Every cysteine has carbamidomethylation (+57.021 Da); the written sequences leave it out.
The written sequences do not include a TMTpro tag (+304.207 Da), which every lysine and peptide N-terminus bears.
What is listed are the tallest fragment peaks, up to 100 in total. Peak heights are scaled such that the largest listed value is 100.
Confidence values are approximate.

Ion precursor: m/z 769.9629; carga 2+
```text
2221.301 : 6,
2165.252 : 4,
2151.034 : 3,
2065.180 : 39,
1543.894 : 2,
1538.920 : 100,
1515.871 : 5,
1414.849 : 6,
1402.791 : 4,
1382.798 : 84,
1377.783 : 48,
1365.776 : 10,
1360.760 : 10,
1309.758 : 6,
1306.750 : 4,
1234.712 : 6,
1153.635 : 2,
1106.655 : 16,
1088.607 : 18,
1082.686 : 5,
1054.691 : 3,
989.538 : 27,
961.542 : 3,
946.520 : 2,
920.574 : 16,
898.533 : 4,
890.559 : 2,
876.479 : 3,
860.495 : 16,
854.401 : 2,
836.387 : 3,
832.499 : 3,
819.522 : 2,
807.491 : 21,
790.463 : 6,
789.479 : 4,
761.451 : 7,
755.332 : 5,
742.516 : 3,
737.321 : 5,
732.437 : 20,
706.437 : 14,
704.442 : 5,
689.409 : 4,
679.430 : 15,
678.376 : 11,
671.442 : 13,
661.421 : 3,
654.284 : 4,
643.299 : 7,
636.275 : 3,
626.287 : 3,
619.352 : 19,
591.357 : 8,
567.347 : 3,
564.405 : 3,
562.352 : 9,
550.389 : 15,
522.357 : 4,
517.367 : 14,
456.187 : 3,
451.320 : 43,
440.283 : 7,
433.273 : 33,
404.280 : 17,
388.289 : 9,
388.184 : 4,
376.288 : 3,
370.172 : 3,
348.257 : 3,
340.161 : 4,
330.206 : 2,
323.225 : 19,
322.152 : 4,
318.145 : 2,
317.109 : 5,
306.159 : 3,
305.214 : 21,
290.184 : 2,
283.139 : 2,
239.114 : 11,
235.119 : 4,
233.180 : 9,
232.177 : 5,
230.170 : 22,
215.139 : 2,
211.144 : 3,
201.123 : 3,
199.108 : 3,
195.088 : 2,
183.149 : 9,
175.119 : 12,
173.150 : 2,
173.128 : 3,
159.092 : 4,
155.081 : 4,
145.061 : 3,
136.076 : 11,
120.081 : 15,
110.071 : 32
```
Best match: QWLQEVK
Reliability: secure, 99%
PTMs: only the fixed ones
Chemical formula: C59[13C]14H117N13[15N]4O18
Bonds covered: 6 of 6
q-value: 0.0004
Neutral mass: 1537.911 Da
Order not shown by the fragments: none
Explained peaks:
159.092  Imm-W
305.214  intact tag
433.273  b1
451.320  y1
550.389  y2
591.357  a2
619.352  b2
661.421  y3-H2O
679.430  y3
704.442  a3
732.437  b3
761.451  precursor-NH3^2
789.479  y4-H2O
790.463  y4-NH3
807.491  y4
832.499  a4
860.495  b4
920.574  y5
961.542  a5
989.538  b5
1088.607  b6
1106.655  y6
1538.920  precursor

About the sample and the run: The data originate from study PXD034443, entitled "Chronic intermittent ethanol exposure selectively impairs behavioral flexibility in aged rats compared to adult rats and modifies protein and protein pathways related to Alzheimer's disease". Material from Rattus norvegicus was analysed. Experimental condition: material: hippocampus; time: young adult (8 weeks old at start); tmt mix: ethanol gavage and water gavage rats; fraction: 13. Protease: trypsin. Mass spectrometer used: Q Exactive HF.